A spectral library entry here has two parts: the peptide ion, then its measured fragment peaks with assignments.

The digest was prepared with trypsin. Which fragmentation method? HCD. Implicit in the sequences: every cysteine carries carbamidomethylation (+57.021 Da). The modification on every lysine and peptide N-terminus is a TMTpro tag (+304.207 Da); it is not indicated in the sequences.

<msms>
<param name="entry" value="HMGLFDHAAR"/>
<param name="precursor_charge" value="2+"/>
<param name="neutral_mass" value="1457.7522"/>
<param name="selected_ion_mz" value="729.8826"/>
<mz_values>110.072 112.087 120.081 158.092 175.119 209.104 230.170 232.177 233.181 246.156 305.215 317.193 348.257 414.279 420.242 437.225 442.274 451.320 454.252 503.261 534.358 552.251 557.794 569.280 571.791 573.314 607.310 630.337 665.880 677.344 697.423 697.914 701.309 715.427 716.347 718.480 743.420 748.379 772.343 829.434 861.466 869.428 886.454 890.491 944.505 1000.471 1005.515 1017.495 1154.548 1226.587 1229.595 1233.690 1234.681 1236.705 1237.699 1239.704 1280.602 1283.612 1284.620 1285.616 1297.623 1298.622 1301.634 1302.636</mz_values>
<intensity_values>182 24 59 23 194 77 128 23 54 32 107 47 22 101 67 57 178 70 1000 44 32 28 55 24 60 64 43 37 34 40 42 209 26 28 34 29 45 61 24 21 47 26 93 30 23 25 188 131 54 26 38 36 67 31 70 62 49 30 51 62 119 295 158 298</intensity_values>
<label>"H immonium" "R-NH3 immonium" "F immonium" "y1-NH3" "y1" "internal-HA" "" "" "" "y2" "intact tag" "y3" "" "a1" "" "y4-NH3" "b1" "" "y4" "b6 2+" "" "y5-NH3" "" "y5" "b7 2+" "b2" "b8 2+" "b3" "" "" "" "" "" "a4" "y6" "" "b4" "" "" "y7" "" "y8-NH3" "y8" "b5" "" "y9-NH3" "b6" "y9" "" "" "" "" "" "" "" "" "" "" "" "" "" "" "" ""</label>
</msms>
Chance of being right: 0.99

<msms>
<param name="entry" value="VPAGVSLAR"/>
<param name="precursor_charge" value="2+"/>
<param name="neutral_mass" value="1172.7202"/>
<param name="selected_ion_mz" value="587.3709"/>
<mz_values>110.072 112.087 120.081 136.076 156.166 157.163 157.169 158.093 159.176 160.179 169.097 175.119 221.641 226.119 229.130 230.170 233.181 250.151 293.175 297.192 305.215 307.173 325.187 366.194 374.707 376.288 388.288 388.704 394.208 404.283 408.225 412.219 442.273 451.320 497.218 507.293 555.368 564.405 572.375 602.363 610.302 613.334 629.394 635.886 677.487 704.416 710.422 723.385 728.469 752.443 753.426 770.452 797.486 815.495 869.511 944.564 995.570 999.583 1000.583 1012.592 1013.590 1016.598 1017.605 1045.601</mz_values>
<intensity_values>299 48 141 163 71 53 108 98 48 61 46 472 69 133 86 274 105 47 78 128 360 289 145 54 115 392 61 73 58 696 50 72 64 284 151 70 67 117 53 54 139 86 180 58 59 56 50 110 57 50 193 1000 69 102 57 113 69 89 101 364 709 472 892 61</intensity_values>
<label>"" "R-NH3 immonium" "" "" "" "" "" "y1-NH3" "" "" "" "y1" "" "internal-PAG" "y2-NH3" "" "" "" "y6-NH3 2+" "" "intact tag" "" "internal-PAGV" "" "" "a1" "" "" "" "b1" "" "internal-PAGVS" "" "" "" "" "" "" "b3" "y6" "" "" "b4" "" "" "" "" "" "b5" "y8-H2O" "y8-NH3" "y8" "b6-H2O" "b6" "" "" "" "" "" "" "" "" "" ""</label>
</msms>
Chance of being right: 0.99

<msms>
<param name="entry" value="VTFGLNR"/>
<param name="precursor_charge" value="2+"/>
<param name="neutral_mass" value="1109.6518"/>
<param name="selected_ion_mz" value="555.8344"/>
<mz_values>105.945 105.949 110.072 112.087 115.087 116.071 120.081 143.118 157.072 158.093 175.119 212.103 221.128 230.170 238.082 249.124 254.125 255.109 272.135 289.162 305.215 306.145 317.698 376.288 391.235 404.283 418.299 425.215 442.242 451.321 459.268 487.321 505.331 533.820 547.321 589.310 606.337 624.405 634.388 652.400 673.331 690.357 707.384 709.421 794.510 806.455 822.506 863.475 878.486 881.497 909.508 911.514 932.500 933.500 935.514 936.508 938.517 949.524 950.523 953.534 955.542 978.521 979.523 981.529</mz_values>
<intensity_values>26 25 84 85 29 32 106 26 35 83 412 30 27 84 25 30 24 80 184 39 80 77 24 79 23 174 23 37 49 35 57 37 122 23 28 42 69 25 23 60 26 55 133 322 39 30 74 29 27 90 42 31 65 89 69 141 119 207 491 1000 642 23 29 72</intensity_values>
<label>"" "" "" "R-NH3 immonium" "" "" "F immonium" "" "" "y1-NH3" "y1" "" "" "" "" "" "" "" "y2-NH3" "y2" "intact tag" "internal-TFG" "" "a1" "" "b1" "" "" "y4-NH3" "" "y4" "b2-H2O" "b2" "" "p-NH3 2+" "y5-NH3" "y5" "a3" "b3-H2O" "b3" "" "y6-NH3" "y6" "b4" "a5" "" "b5" "" "" "" "" "" "" "" "" "" "" "" "" "" "" "" "" ""</label>
</msms>
Chance of being right: 0.99